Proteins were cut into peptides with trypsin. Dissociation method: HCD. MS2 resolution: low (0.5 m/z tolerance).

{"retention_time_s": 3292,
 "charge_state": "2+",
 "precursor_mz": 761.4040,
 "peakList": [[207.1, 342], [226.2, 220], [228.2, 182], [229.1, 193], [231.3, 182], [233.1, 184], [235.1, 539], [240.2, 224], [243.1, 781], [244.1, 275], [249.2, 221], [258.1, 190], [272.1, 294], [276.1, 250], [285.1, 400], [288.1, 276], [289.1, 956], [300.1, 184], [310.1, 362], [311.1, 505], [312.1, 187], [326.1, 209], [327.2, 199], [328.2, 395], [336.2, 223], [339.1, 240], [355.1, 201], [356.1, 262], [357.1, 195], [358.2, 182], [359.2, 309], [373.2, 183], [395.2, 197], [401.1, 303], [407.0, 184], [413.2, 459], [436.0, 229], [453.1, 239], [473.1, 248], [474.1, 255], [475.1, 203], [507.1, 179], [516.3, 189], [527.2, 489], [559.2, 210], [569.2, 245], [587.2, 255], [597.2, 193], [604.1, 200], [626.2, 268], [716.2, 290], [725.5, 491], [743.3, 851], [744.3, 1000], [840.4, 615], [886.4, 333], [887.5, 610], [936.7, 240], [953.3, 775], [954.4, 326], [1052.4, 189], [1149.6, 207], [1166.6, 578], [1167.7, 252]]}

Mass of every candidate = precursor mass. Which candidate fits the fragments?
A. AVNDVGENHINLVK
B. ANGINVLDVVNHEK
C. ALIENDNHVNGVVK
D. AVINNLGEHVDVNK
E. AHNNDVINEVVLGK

B (ANGINVLDVVNHEK).

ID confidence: 0.99
Peak annotations:
* 226.2 = b3-NH3
* 243.1 = b3
* 258.1 = y2-H2O
* 276.1 = y2
* 328.2 = a4
* 339.1 = b4-NH3
* 356.1 = b4
* 413.2 = y3
* 527.2 = y4
* 569.2 = b6
* 626.2 = y5
* 725.5 = y6
* 840.4 = y7
* 953.3 = y8
* 954.4 = y8 isotope
* 1052.4 = y9
* 1149.6 = y10-NH3
* 1166.6 = y10
* 1167.7 = y10 isotope